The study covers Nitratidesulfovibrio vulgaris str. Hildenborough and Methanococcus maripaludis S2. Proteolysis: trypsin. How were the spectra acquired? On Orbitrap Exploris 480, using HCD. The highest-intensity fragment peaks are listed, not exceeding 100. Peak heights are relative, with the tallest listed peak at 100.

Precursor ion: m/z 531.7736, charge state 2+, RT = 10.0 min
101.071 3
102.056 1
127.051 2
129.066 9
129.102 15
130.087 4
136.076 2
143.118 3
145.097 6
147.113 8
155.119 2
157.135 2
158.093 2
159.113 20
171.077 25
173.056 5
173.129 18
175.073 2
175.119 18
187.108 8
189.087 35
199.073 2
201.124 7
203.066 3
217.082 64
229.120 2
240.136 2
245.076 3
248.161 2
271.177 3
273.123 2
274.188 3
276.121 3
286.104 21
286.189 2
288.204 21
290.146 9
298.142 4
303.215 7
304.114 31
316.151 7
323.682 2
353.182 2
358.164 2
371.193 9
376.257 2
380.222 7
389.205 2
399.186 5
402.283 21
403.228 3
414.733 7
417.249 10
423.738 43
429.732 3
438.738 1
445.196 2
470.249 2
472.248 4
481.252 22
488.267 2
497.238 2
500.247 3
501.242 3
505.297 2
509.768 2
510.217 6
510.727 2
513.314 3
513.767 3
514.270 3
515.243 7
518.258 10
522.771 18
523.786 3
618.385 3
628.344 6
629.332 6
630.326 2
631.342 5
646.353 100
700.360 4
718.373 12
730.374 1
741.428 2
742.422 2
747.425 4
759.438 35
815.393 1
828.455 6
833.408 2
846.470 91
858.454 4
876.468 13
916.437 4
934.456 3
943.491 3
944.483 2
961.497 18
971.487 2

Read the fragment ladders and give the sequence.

The 2+ precursor at m/z 531.7736 corresponds to a neutral mass of 1061.533 Da.

Start at 19.018 (water plus a proton) and follow the y series from the C-terminus:
y1 147.113: +128.095 = K
y2 303.215: +156.102 = R
y3 402.283: +99.068 = V
y5 646.353: +244.070 = a mass that would fit D + E, or M(+15.99) + P
y6 759.438: +113.085 = L/I
y7 846.470: +87.032 = S
y8 961.497: +115.027 = D
Between the last y ion and the whole peptide (MH+): 101.04 = T

b ions: N-terminus first, starting mass one proton (1.007):
b2 217.082: +216.075 = a mass that would fit C + L/I, or D + T, or E + S
b3 304.114: +87.032 = S
b? 916.437: +612.323 = a stretch that the mass alone does not identify
Final b -> MH+ less water: 128.09 = K

Reading, N- to C-terminus: TDSL<gap 244.070>VRK (unresolved stretches are given as masses). L = Leu or Ile.

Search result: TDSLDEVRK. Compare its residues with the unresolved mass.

244.070: DE, 244.070 by calculation
The peptide's calculated mass is 1061.535 Da.

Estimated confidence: fairly high
Peak identities: 102.056 immonium E, 129.102 y1-H2O, 130.087 y1-NH3, 147.113 y1, 173.129 SL-CO internal, 175.073 DS-CO internal, 189.087 a2, 199.073 b2-H2O, 201.124 SL internal, 203.066 DS internal, 217.082 b2, 229.120 LD internal, 245.076 DE internal, 276.121 a3, 286.104 b3-H2O, 286.189 y2-NH3, 298.142 DSL-H2O internal, 303.215 y2, 304.114 b3, 316.151 DSL internal, 323.682 y5++, 358.164 LDE internal, 380.222 y6++, 399.186 b4-H2O, 402.283 y3, 414.733 y7-H2O++, 423.738 y7++, 445.196 SLDE internal, 472.248 y8-H2O++, 481.252 y8++, 500.247 DEVR internal, 513.314 y4-H2O, 522.771 p-H2O++, 628.344 y5-H2O, 629.332 y5-NH3, 646.353 y5, 741.428 y6-H2O, 759.438 y6, 828.455 y7-H2O, 846.470 y7, 916.437 b8, 943.491 y8-H2O, 961.497 y8